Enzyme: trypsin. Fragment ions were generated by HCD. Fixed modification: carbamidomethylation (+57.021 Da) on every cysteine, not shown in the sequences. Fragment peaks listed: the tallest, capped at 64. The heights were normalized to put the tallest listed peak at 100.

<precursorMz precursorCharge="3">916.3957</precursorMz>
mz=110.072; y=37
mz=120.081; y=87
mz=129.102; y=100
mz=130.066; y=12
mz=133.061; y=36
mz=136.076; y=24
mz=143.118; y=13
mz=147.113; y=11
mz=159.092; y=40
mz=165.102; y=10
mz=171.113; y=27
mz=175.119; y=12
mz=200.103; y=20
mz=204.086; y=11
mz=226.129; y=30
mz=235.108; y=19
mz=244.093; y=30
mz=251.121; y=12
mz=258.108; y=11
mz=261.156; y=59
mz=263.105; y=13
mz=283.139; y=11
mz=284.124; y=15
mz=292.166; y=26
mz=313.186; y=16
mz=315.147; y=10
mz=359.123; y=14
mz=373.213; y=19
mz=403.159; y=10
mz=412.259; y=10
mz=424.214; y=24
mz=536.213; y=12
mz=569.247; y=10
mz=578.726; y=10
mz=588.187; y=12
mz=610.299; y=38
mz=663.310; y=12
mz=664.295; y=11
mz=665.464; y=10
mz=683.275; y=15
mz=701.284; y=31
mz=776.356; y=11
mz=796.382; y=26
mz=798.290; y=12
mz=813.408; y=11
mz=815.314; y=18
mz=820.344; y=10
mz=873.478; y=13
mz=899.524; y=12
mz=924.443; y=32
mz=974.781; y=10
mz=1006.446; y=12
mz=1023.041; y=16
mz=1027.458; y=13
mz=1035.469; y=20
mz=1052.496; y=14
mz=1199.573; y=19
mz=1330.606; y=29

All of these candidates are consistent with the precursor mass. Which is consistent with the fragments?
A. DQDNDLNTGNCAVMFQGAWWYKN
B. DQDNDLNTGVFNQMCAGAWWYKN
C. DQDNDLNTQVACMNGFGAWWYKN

Option A: DQDNDLNTGNCAVMFQGAWWYKN. Matching the b and y ions to the spectrum gives 14 for A, 11 for B and 11 for C.

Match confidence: almost certain, 99%
Matched peaks: 120.081 = immonium F; 133.061 = y1; 136.076 = immonium Y; 143.118 = int(AV-CO); 159.092 = immonium W; 171.113 = int(AV); 244.093 = b2; 261.156 = y2; 292.166 = int(YK); 315.147 = int(GAW); 359.123 = b3; 424.214 = y3; 588.187 = b5; 610.299 = y4; 683.275 = b6-H2O; 701.284 = b6; 796.382 = y5; 798.290 = b7-NH3; 815.314 = b7; 924.443 = y7; 1035.469 = y8-NH3; 1052.496 = y8; 1199.573 = y9; 1330.606 = y10